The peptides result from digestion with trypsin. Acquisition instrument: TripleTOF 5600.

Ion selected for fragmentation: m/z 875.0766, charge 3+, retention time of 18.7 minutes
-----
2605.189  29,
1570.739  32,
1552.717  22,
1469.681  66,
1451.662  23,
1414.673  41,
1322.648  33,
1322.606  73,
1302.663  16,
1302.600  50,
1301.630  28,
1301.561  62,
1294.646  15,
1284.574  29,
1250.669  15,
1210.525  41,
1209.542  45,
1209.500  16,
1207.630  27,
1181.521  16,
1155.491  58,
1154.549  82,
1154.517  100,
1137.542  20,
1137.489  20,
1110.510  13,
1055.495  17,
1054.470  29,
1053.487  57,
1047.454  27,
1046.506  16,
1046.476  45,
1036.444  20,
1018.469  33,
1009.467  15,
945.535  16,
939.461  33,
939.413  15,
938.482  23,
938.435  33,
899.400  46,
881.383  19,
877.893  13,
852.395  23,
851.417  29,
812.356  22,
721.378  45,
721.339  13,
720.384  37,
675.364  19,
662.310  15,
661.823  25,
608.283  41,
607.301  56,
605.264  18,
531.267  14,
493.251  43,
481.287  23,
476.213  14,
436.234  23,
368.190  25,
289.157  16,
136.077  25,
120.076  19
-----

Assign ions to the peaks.
  1154.517 y10
  1322.606 b13
  1469.681 b14
  1053.487 y9
  607.301 y5
  899.400 b10
  1209.542 b12
  1046.476 b11
  493.251 y4
  1414.673 y12
  720.384 y6
  938.435 y8
  1018.469 a11
  1570.739 b15
  851.417 y7
  1284.574 y11-NH3
  136.077 Imm-Y
  436.234 y3
  1451.662 b14-H2O
  1552.717 b15-H2O
  812.356 b9
  1036.444 y9-NH3
  1137.489 y10-NH3
  881.383 b10-H2O
  605.264 b12²⁺
  289.157 y2
  877.893 b17-H2O²⁺

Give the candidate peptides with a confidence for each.
1) GRPEGNGGSSFYLFTDSMINGFNR (0.99)

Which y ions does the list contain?
y2, y3, y4, y5, y6, y7, y8, y9, y10 and y12.

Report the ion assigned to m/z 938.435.
m/z 938.435 is assigned as y8, that is, the last 8 residues (SMINGFNR), charge 1+.

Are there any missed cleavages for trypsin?
Zero.